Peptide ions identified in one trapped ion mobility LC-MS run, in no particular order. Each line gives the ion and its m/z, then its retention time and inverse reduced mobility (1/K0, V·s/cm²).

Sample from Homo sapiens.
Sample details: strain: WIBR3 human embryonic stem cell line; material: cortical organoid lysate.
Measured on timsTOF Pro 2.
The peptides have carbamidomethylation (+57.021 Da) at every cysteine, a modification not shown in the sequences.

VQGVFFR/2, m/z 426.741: 35.3 min, 1/K0 0.749
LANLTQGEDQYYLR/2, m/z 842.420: 48.2 min, 1/K0 1.050
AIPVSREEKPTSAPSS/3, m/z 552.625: 16.2 min, 1/K0 0.767
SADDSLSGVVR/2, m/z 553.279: 28.3 min, 1/K0 0.831
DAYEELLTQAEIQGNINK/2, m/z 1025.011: 66.1 min, 1/K0 1.134
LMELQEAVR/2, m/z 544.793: 38.6 min, 1/K0 0.839
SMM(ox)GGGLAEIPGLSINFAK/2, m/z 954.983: 74.2 min, 1/K0 1.095
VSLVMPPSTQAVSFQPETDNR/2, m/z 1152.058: 61.6 min, 1/K0 1.191
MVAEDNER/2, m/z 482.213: 4.5 min, 1/K0 0.803
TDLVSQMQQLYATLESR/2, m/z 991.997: 91.9 min, 1/K0 1.102
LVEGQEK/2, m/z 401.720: 1.8 min, 1/K0 0.711
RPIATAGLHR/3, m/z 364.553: 8.1 min, 1/K0 0.686
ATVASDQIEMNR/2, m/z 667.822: 24.8 min, 1/K0 0.927
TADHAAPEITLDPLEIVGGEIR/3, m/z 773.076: 80.1 min, 1/K0 0.896
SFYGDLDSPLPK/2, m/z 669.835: 54.4 min, 1/K0 0.914
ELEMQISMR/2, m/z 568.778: 44.7 min, 1/K0 0.849
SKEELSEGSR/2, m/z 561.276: 3.3 min, 1/K0 0.837
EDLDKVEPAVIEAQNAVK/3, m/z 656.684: 50.8 min, 1/K0 0.929
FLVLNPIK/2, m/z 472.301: 54.4 min, 1/K0 0.783
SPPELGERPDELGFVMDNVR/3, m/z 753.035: 62.1 min, 1/K0 0.870
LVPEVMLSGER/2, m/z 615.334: 47.7 min, 1/K0 0.910
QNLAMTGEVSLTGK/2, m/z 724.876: 44.0 min, 1/K0 0.960
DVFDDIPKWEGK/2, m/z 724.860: 58.9 min, 1/K0 0.975
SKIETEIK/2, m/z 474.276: 8.4 min, 1/K0 0.813
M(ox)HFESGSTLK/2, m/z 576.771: 9.3 min, 1/K0 0.865
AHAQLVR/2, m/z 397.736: 3.7 min, 1/K0 0.755
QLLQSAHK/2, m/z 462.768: 4.2 min, 1/K0 0.798
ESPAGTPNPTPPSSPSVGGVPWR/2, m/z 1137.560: 52.5 min, 1/K0 1.145
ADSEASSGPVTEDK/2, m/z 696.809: 9.3 min, 1/K0 0.907
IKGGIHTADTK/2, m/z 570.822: 3.5 min, 1/K0 0.859
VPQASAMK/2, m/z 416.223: 8.3 min, 1/K0 0.729
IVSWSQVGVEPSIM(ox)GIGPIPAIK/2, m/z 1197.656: 80.9 min, 1/K0 1.211
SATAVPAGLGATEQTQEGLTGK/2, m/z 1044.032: 44.0 min, 1/K0 1.122
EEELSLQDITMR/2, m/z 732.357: 57.5 min, 1/K0 0.960
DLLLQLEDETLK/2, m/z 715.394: 76.6 min, 1/K0 0.953
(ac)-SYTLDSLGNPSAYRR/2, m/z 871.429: 52.8 min, 1/K0 1.075
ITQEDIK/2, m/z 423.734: 11.7 min, 1/K0 0.752
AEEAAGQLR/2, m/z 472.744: 8.2 min, 1/K0 0.779
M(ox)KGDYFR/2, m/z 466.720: 7.6 min, 1/K0 0.801
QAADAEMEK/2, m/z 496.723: 5.1 min, 1/K0 0.772
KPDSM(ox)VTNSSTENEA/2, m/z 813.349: 9.0 min, 1/K0 0.965
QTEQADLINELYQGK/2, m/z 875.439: 56.5 min, 1/K0 1.034
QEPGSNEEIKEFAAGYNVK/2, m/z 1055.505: 43.8 min, 1/K0 1.108
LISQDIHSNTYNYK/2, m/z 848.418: 27.5 min, 1/K0 1.066
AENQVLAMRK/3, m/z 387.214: 13.1 min, 1/K0 0.676
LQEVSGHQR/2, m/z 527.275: 3.6 min, 1/K0 0.844
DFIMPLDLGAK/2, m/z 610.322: 72.6 min, 1/K0 0.877
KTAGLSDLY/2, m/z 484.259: 36.1 min, 1/K0 0.798
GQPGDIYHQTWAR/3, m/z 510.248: 32.0 min, 1/K0 0.763
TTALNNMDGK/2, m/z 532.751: 12.3 min, 1/K0 0.819
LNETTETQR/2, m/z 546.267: 5.6 min, 1/K0 0.836
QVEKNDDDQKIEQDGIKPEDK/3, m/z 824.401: 14.5 min, 1/K0 0.923
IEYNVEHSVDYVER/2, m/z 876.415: 39.7 min, 1/K0 1.084
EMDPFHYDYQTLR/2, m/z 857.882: 53.7 min, 1/K0 1.040
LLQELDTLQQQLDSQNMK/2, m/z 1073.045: 67.4 min, 1/K0 1.169
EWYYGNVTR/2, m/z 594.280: 37.2 min, 1/K0 0.871
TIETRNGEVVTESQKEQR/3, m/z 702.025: 11.4 min, 1/K0 0.940
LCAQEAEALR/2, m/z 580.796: 25.7 min, 1/K0 0.857
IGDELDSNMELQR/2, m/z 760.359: 42.8 min, 1/K0 0.947
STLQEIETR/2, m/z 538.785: 23.6 min, 1/K0 0.836
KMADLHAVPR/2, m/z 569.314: 14.7 min, 1/K0 0.872
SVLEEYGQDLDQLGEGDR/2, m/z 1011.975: 61.5 min, 1/K0 1.113
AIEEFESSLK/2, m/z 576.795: 39.1 min, 1/K0 0.863
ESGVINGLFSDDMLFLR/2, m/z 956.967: 93.4 min, 1/K0 1.108